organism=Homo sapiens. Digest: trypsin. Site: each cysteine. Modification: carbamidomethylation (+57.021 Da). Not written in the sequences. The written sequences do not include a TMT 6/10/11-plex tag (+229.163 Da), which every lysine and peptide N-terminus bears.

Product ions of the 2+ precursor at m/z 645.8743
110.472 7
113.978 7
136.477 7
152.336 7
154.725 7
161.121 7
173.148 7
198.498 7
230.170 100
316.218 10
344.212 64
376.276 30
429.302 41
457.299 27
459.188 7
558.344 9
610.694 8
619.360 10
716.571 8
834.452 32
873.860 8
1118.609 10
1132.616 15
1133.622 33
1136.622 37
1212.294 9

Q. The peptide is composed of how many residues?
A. It has 7 residues.

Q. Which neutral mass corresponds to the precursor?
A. With 1.00728 as the proton mass, (m/z − 1.00728) × 2 = 1289.734 Da.

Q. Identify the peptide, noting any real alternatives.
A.
- NITNNEK (95%)

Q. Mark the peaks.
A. 376.28 [y1] | 619.36 [y3] | 834.45 [y5] | 344.21 [b1] | 457.30 [b2] | 558.34 [b3] | 316.22 [a1] | 429.30 [a2] | 230.17 [cleaved tag]

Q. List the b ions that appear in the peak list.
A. b1, b2 and b3.

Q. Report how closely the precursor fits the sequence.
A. Theoretical m/z = 645.8745, thus error = -0.4 ppm.

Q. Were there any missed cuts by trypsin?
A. It has none.